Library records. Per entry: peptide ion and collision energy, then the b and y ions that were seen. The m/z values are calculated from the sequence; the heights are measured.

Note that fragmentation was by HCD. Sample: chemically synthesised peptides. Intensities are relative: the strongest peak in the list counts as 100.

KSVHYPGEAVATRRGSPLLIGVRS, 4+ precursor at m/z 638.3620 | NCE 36
646.041:100 [y19³⁺] 700.396:61 [y20³⁺] 746.082:35 [y21³⁺] 808.115:23 [y23³⁺] 968.558:17 [y19²⁺]
551.669:16 [y16³⁺] 779.105:12 [y22³⁺] 452.262:11 [b4] 418.241:10 [y4] 531.325:8 [y5]
615.325:8 [b5] 106.050:5 [y1] 216.134:5 [b2] 315.203:5 [b3] 644.409:5 [y6]
262.151:3 [y2] 485.243:3 [b9²⁺] 613.690:3 [y18³⁺] 854.546:3 [y8] 1050.090:3 [y20²⁺]
449.725:2 [b8²⁺] 570.296:2 [b11²⁺] 898.442:2 [b8] 920.032:2 [y18²⁺] 998.599:2 [y10]
566.301:1 [b16³⁺] 577.854:1 [y11²⁺] 674.041:1 [b19³⁺] 730.743:1 [b21³⁺] 741.947:1 [y14²⁺]
827.000:1 [y16²⁺]

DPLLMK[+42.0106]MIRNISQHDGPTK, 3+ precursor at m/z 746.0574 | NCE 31
899.459:100 [y15²⁺] 956.001:82 [y16²⁺] 326.171:44 [b3] 833.938:37 [y14²⁺] 1012.543:30 [y17²⁺]
402.235:27 [y4] 213.087:24 [b2] 748.886:16 [y13²⁺] 439.255:15 [b4] 869.411:15 [y8]
740.401:10 [b6] 517.262:9 [y5] 654.321:8 [y6] 147.113:7 [y1] 626.823:7 [y11²⁺]
683.365:7 [y12²⁺] 345.213:3 [y3] 570.817:3 [b9²⁺]

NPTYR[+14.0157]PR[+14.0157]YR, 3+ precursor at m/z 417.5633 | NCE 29
568.820:100 [y8²⁺] 520.293:67 [y7²⁺] 303.180:44 [y4²⁺] 469.770:37 [y6²⁺] 175.119:19 [y1]
212.103:11 [b2] 457.254:4 [b7²⁺] 605.352:4 [y4]

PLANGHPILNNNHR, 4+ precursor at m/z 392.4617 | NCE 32
977.528:100 [y8] 767.391:95 [y6] 211.144:82 [b2] 175.119:81 [y1] 654.307:74 [y5]
312.178:60 [y2] 590.305:54 [b6] 489.267:52 [y8²⁺] 327.657:48 [y5²⁺] 540.264:47 [y4]
426.221:44 [y3] 384.199:29 [y6²⁺] 400.724:22 [b8²⁺] 295.656:19 [b6²⁺] 678.848:19 [y12²⁺]
880.475:19 [y7] 344.182:15 [b7²⁺] 440.741:14 [y7²⁺] 453.246:14 [b5] 643.329:14 [y11²⁺]
156.593:12 [y2²⁺] 571.309:12 [b11²⁺] 396.224:8 [b4] 687.357:8 [b7] 557.797:7 [y9²⁺]
213.614:6 [y3²⁺] 270.635:6 [y4²⁺] 326.514:6 [y8³⁺] 457.266:5 [b9²⁺]